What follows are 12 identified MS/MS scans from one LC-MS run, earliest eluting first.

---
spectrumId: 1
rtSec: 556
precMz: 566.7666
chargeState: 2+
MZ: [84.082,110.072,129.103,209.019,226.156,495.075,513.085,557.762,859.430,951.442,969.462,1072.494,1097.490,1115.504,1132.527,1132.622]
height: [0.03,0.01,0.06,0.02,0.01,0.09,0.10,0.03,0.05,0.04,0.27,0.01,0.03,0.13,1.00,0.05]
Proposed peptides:
1. GTDRNHNRY (0.90)
Elemental formula: C45H69N19O16
Precursor error: +1.5 ppm
Bond coverage: 2 of 8
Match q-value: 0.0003
From protein: Tyrosine-protein kinase BAZ1B (BAZ1B, Q9UIG0)
Peaks accounted for: 110.072: Imm-H; 557.762: parent-H2O^2; 859.430: y6; 951.442: b8; 1132.527: parent

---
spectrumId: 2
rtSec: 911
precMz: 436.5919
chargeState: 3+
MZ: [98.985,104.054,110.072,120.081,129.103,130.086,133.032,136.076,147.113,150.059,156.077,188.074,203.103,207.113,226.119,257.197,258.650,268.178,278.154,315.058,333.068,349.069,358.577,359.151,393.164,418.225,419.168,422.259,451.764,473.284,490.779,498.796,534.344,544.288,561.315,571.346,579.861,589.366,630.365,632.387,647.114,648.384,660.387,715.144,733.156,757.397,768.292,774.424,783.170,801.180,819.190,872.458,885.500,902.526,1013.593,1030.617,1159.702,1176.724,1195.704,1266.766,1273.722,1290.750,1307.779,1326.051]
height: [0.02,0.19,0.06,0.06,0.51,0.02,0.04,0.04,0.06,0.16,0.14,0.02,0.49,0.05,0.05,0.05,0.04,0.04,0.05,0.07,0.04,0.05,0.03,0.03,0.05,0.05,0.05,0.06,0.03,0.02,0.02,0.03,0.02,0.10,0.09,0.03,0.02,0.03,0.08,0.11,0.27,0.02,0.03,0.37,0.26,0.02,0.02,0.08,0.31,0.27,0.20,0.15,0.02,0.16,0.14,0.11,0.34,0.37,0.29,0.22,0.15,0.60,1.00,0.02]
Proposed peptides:
1. KRFEVNKKKM (0.99)
Elemental formula: C58H102N18O14S
Precursor error: -0.4 ppm
Bond coverage: 6 of 9
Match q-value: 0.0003
From protein: Zinc finger matrin-type protein 2 (ZMAT2, Q96NC0)
Peaks accounted for: 104.054: Imm-M; 120.081: Imm-F; 150.059: y1; 268.178: b2-NH3; 278.154: y2; 451.764: b7^2; 534.344: y4; 544.288: b4-NH3; 561.315: b4; 571.346: b9-NH3^2; 579.861: b9^2; 632.387: a5; 648.384: y5; 660.387: b5; 757.397: b6-NH3; 774.424: b6; 885.500: b7-NH3; 902.526: b7; 1013.593: b8-NH3; 1030.617: b8

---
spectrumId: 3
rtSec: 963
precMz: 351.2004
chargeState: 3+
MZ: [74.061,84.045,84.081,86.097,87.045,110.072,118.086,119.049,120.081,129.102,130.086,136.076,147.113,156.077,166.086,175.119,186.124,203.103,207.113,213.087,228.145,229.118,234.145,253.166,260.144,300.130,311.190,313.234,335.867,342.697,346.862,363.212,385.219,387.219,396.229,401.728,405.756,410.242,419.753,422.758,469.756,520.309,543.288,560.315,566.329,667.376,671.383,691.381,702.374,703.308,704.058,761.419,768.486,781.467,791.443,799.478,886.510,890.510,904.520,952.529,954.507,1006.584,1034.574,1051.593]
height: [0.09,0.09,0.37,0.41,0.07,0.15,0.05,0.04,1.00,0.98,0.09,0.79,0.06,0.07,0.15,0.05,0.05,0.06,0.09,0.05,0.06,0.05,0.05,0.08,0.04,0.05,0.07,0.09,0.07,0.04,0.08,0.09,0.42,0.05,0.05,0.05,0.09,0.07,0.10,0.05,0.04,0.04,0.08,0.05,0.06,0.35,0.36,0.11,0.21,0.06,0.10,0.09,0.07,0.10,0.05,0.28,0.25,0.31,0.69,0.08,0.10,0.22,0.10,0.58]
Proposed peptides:
1. IRDTGKKSF (0.99)
Elemental formula: C46H78N14O14
Precursor error: -2.7 ppm
Bond coverage: 7 of 8
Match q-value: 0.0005
From protein: Zinc finger protein 506 (ZNF506, Q5JVG8)
Peaks accounted for: 74.061: Imm-T; 84.081: Imm-K-NH3; 86.097: Imm-L/I; 120.081: Imm-F; 166.086: y1; 253.166: b2-NH3; 385.219: b3; 469.756: y8^2; 543.288: b5; 566.329: y5; 667.376: y6; 671.383: b6; 781.467: b7-H2O; 799.478: b7; 886.510: b8; 1051.593: parent

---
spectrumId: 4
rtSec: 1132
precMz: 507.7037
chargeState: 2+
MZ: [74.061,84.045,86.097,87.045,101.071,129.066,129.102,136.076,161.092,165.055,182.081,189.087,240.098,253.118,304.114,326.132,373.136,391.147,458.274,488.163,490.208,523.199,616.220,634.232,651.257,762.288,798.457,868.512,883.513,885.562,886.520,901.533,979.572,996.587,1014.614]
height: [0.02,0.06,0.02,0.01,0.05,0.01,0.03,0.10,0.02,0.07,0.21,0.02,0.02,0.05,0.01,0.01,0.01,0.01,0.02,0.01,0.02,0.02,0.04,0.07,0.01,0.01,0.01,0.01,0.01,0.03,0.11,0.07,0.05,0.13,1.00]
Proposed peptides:
1. TSDSDQQAY (0.99)
Elemental formula: C40H59N11O20
Precursor error: -0.9 ppm
Bond coverage: 6 of 8
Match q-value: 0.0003
From protein: Optineurin (OPTN, Q96CV9)
Peaks accounted for: 74.061: a1; 84.045: Imm-Q-NH3; 101.071: Imm-Q; 136.076: Imm-Y; 161.092: a2; 182.081: y1; 189.087: b2; 253.118: y2; 304.114: b3; 373.136: b4-H2O; 391.147: b4; 488.163: b5-H2O; 616.220: b6-H2O; 634.232: b6; 762.288: b7

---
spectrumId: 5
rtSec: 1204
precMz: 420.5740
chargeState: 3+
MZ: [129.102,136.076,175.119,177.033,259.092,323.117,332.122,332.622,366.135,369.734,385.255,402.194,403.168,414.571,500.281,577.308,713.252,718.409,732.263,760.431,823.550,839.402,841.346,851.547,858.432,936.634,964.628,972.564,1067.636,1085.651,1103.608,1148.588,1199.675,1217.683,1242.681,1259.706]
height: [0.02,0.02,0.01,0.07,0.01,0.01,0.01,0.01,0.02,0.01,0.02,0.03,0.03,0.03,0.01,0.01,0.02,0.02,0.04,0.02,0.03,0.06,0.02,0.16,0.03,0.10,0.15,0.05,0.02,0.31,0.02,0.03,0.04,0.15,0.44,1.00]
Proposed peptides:
1. ARYGRRDLPR (0.90)
Elemental formula: C53H90N22O14
Precursor error: -0.4 ppm
Bond coverage: 3 of 9
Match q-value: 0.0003
From protein: Serine/arginine-rich splicing factor 8 (SRSF8, Q9BRL6)
Peaks accounted for: 136.076: Imm-Y; 175.119: y1; 385.255: y3; 414.571: parent-H2O^3; 500.281: y4; 760.431: b6; 858.432: b7-NH3; 1259.706: parent

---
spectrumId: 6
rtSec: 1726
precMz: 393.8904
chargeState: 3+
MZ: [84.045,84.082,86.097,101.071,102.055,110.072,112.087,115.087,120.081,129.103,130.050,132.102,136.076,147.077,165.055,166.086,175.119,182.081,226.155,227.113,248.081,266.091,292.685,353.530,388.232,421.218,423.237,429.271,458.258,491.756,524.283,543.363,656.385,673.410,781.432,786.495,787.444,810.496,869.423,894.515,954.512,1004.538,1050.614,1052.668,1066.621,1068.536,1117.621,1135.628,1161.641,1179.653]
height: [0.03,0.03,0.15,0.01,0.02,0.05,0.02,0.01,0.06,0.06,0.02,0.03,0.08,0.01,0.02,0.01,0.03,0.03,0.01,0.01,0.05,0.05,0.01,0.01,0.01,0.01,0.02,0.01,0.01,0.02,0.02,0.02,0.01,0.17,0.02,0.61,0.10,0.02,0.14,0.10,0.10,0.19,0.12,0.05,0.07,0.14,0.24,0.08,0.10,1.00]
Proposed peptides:
1. ERLTRTFTR (0.90)
Elemental formula: C50H86N18O15
Precursor error: -2.2 ppm
Bond coverage: 6 of 8
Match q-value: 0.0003
From protein: Filamin-C (FLNC, Q14315)
Peaks accounted for: 84.045: Imm-E-H2O; 86.097: Imm-L/I; 102.055: a1; 112.087: Imm-R-NH3; 120.081: Imm-F; 175.119: y1; 423.237: y3; 524.283: y4; 656.385: b5; 781.432: y6; 894.515: y7; 1050.614: y8; 1179.653: parent

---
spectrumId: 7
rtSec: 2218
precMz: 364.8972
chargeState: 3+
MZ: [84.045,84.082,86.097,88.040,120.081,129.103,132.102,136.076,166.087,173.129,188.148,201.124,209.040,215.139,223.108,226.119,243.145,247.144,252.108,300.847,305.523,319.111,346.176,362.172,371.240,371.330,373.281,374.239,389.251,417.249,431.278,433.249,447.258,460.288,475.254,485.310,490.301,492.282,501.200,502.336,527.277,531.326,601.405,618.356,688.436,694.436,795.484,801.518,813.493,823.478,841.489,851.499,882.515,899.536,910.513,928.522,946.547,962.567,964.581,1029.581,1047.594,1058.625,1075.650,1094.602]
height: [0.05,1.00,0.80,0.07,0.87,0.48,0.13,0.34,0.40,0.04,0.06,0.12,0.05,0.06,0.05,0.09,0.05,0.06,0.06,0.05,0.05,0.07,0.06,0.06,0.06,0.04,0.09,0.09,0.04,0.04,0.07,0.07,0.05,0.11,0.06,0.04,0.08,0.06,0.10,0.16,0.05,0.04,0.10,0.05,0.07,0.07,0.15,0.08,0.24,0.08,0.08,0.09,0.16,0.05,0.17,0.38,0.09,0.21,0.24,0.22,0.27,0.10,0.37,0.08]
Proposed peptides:
1. KYSLVKNKI (0.98)
Elemental formula: C51H89N13O13
Precursor error: -0.5 ppm
Bond coverage: 7 of 8
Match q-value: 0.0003
From protein: Protein S100-A16 (S100A16, Q96FQ6)
Peaks accounted for: 84.082: Imm-K-NH3; 86.097: Imm-L/I; 132.102: y1; 136.076: Imm-Y; 362.172: b3-NH3; 371.240: internal KNK; 374.239: y3; 417.249: b7^2; 475.254: b4-NH3; 485.310: y4-NH3; 492.282: b4; 502.336: y4; 601.405: y5; 801.518: y7; 964.581: y8

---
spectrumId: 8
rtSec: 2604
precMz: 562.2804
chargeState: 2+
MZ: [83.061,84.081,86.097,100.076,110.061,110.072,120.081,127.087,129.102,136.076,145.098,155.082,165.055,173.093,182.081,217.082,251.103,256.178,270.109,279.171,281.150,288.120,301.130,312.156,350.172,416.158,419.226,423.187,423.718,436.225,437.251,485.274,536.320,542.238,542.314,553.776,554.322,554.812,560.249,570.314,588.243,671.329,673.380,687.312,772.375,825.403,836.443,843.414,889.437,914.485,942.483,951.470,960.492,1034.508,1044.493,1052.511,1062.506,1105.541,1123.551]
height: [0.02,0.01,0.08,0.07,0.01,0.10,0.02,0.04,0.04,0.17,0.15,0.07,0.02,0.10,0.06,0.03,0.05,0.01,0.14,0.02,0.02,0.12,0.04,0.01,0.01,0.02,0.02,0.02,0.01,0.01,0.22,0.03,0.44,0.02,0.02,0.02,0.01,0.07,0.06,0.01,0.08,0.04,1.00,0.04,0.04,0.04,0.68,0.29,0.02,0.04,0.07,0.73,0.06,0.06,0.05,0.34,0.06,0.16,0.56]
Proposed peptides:
1. ATDYHVRVY (0.99)
Elemental formula: C51H74N14O15
Precursor error: +0.4 ppm
Bond coverage: 8 of 8
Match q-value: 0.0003
From protein: Fibronectin type III domain-containing protein 3B (FNDC3B, Q53EP0)
Peaks accounted for: 110.072: Imm-H; 136.076: Imm-Y; 145.098: a2; 155.082: b2-H2O; 173.093: b2; 182.081: y1; 217.082: internal TD; 256.178: internal VR; 270.109: b3-H2O; 281.150: y2; 288.120: b3; 301.130: internal YH; 416.158: internal DYH; 437.251: y3; 536.320: y4; 560.249: a5; 588.243: b5; 673.380: y5; 687.312: b6; 825.403: b7-H2O; 836.443: y6; 843.414: b7; 914.485: a8; 942.483: b8; 951.470: y7; 1034.508: y8-H2O; 1052.511: y8; 1123.551: parent

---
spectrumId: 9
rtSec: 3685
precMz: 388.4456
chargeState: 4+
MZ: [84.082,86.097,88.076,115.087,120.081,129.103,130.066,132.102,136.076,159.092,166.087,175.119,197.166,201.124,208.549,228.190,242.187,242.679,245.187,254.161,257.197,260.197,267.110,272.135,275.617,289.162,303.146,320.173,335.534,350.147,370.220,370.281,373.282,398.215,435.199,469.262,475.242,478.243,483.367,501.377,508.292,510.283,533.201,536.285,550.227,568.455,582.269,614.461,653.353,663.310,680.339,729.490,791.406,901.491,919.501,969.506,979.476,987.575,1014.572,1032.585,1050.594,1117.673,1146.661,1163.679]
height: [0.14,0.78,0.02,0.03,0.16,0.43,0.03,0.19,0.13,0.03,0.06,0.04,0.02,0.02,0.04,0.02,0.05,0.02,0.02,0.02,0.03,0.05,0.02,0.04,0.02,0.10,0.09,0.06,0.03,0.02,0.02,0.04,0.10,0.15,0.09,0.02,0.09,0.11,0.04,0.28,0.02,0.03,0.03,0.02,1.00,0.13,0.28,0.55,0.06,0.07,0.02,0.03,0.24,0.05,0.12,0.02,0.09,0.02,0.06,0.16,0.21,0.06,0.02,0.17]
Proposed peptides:
1. YRFDPRSGPWNR (0.99)
Elemental formula: C70H99N23O18
Precursor error: -0.4 ppm
Bond coverage: 6 of 11
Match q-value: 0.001
From protein: SR-related and CTD-associated factor 8 (SCAF8, Q9UPN6)
Peaks accounted for: 120.081: Imm-F; 136.076: Imm-Y; 159.092: Imm-W; 175.119: y1; 272.135: y2-NH3; 289.162: y2; 303.146: b2-NH3; 320.173: b2; 475.242: y3; 582.269: b4; 969.506: y8; 979.476: b8
Probably mixed in: YRDDLKKLL (3+, m/z 388.56): 132.102: y1; 245.187: y2; 373.282: y3; 435.199: b3; 501.377: y4; 550.227: b4; 614.461: y5; 663.310: b5; 729.490: y6; 791.406: b6; 919.501: b7; 1032.585: b8

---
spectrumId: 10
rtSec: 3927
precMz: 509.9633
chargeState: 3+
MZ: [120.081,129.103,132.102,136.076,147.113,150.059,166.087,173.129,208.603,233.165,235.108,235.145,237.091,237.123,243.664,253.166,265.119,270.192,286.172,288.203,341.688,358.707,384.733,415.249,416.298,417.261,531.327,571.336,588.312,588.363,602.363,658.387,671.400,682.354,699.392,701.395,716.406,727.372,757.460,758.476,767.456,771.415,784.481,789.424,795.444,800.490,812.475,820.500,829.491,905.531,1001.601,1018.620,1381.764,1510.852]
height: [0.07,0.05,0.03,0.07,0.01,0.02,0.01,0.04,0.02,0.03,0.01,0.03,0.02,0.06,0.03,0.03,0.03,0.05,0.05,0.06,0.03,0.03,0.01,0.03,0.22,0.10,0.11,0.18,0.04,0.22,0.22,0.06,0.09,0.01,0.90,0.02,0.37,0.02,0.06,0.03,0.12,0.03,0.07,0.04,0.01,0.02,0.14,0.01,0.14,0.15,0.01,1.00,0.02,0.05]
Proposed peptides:
1. LRFPGQLNADLRK (0.99)
Elemental formula: C68H114N22O18
Precursor error: -0.0 ppm
Bond coverage: 9 of 12
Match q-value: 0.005
Peaks accounted for: 120.081: Imm-F; 129.103: y1-H2O; 147.113: y1; 253.166: b2-NH3; 270.192: b2; 286.172: b5^2; 341.688: b6-NH3^2; 358.707: y6^2; 415.249: y7^2; 416.298: y3; 417.261: b3; 531.327: y4; 571.336: b5; 602.363: y5; 671.400: a6; 699.392: b6; 716.406: y6; 784.481: a7; 812.475: b7; 829.491: y7; 1381.764: b12

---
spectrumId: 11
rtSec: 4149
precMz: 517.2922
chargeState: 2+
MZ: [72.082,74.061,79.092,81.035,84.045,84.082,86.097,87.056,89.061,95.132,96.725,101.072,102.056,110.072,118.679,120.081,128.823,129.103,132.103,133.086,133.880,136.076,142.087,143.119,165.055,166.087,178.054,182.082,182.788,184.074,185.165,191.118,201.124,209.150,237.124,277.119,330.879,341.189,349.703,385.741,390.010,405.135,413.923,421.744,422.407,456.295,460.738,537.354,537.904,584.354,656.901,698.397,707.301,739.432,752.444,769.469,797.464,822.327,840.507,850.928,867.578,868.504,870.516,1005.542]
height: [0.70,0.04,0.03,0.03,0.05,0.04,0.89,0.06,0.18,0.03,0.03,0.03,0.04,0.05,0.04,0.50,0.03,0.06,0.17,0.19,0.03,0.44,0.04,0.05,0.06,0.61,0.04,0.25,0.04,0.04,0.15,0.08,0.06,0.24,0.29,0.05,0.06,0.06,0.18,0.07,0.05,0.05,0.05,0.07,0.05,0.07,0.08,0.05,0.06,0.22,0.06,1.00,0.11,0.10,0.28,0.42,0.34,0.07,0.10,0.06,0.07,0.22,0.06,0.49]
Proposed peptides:
1. SRVLQNVAF (0.99)
Elemental formula: C46H76N14O13
Precursor error: -1.7 ppm
Bond coverage: 5 of 8
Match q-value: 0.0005
From protein: Bcl-2-related protein A1 (BCL2A1, Q16548)
Peaks accounted for: 72.082: Imm-V; 84.045: Imm-Q-NH3; 86.097: Imm-L/I; 87.056: Imm-N; 101.072: Imm-Q; 120.081: Imm-F; 166.087: y1; 237.124: y2; 341.189: b6-NH3^2; 349.703: b6^2; 456.295: b4; 584.354: b5; 698.397: b6; 769.469: a7; 797.464: b7; 840.507: a8; 868.504: b8

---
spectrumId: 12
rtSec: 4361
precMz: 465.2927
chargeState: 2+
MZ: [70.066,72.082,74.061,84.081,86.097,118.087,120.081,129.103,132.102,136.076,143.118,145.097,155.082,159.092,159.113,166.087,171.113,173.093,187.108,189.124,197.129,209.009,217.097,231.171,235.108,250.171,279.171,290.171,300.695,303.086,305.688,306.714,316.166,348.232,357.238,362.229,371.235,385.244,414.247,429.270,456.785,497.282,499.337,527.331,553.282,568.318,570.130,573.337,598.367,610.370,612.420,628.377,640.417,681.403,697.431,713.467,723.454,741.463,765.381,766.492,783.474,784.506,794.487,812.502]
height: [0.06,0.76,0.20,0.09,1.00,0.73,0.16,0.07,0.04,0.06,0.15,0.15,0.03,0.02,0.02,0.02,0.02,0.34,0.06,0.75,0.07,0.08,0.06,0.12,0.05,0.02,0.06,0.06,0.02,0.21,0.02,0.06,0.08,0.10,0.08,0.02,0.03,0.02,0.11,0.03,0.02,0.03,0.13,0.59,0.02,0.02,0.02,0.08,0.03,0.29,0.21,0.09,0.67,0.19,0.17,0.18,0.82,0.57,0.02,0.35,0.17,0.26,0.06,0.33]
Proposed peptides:
1. GRSIILTAV (0.99)
Elemental formula: C41H76N12O12
Precursor error: +0.3 ppm
Bond coverage: 5 of 8
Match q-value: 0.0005
Peaks accounted for: 72.082: Imm-V; 74.061: Imm-T; 86.097: Imm-L/I; 118.087: y1; 145.097: internal TA-CO; 155.082: internal TA-H2O; 171.113: y2-H2O; 173.093: internal TA; 189.124: y2; 290.171: y3; 362.229: b7-H2O^2; 371.235: b7^2; 385.244: y4-H2O; 414.247: b4; 456.785: parent-NH3^2; 499.337: a5; 527.331: b5; 612.420: a6; 640.417: b6; 713.467: a7; 723.454: b7-H2O; 741.463: b7; 784.506: a8; 794.487: b8-H2O; 812.502: b8

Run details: Sample organism: Homo sapiens. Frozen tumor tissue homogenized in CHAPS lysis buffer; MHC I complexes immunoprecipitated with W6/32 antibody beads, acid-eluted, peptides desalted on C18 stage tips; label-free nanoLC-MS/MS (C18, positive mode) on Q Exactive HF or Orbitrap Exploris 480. No protease was added before measurement.